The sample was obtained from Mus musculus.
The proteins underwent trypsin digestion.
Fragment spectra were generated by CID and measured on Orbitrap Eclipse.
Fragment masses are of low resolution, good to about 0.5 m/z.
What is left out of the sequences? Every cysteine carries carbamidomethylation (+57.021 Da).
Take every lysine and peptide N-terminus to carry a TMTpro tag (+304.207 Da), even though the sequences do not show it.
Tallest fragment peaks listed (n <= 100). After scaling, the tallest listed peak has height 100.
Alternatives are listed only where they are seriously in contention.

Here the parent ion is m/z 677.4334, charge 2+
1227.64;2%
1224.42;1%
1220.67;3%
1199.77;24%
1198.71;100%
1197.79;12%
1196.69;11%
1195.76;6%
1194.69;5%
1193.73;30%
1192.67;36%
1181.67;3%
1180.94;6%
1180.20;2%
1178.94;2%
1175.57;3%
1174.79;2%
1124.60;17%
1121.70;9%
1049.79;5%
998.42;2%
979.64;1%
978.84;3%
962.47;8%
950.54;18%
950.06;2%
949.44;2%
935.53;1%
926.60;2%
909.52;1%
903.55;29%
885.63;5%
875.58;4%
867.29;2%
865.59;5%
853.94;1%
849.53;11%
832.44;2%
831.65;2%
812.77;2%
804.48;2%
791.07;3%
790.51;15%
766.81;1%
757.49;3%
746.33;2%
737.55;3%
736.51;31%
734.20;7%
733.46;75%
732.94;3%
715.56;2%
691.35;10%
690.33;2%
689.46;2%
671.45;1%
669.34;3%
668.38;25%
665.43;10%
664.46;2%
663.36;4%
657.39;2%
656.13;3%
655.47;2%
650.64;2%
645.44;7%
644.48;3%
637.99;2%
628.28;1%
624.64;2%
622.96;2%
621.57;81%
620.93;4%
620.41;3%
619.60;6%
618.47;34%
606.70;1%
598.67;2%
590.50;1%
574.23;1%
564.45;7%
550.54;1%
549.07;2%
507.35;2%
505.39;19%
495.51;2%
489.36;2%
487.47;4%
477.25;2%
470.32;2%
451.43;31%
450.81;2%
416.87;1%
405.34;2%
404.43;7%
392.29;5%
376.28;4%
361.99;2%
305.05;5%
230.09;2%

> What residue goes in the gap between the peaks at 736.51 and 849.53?
The gap comes to 113.02. The residue that fits is leucine or isoleucine (L/I), residue mass 113.08.

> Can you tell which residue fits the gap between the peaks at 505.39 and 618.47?
gap=113.08; residue=leucine or isoleucine (L/I); residue mass=113.08

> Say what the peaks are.
392.29 b1; 451.43 y1; 477.25 a2; 487.47 b2-H2O; 505.39 b2; 618.47 b3; 619.60 b3+i; 621.57 y3; 668.38 parent-H2O²⁺; 733.46 b4; 736.51 y4; 737.55 y4+i; 831.65 y5-H2O; 849.53 y5; 875.58 a6; 885.63 b6-H2O; 903.55 b6

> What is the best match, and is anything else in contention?
SIIDAVK - high

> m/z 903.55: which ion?
The peak at m/z 903.55 is assigned to b6, which represents the first 6 residues (SIIDAV), charge 1+.

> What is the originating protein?
DC-STAMP domain-containing protein 2 (Dcst2, A0A140LIJ0), residues 160 to 166.

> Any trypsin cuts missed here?
None were missed.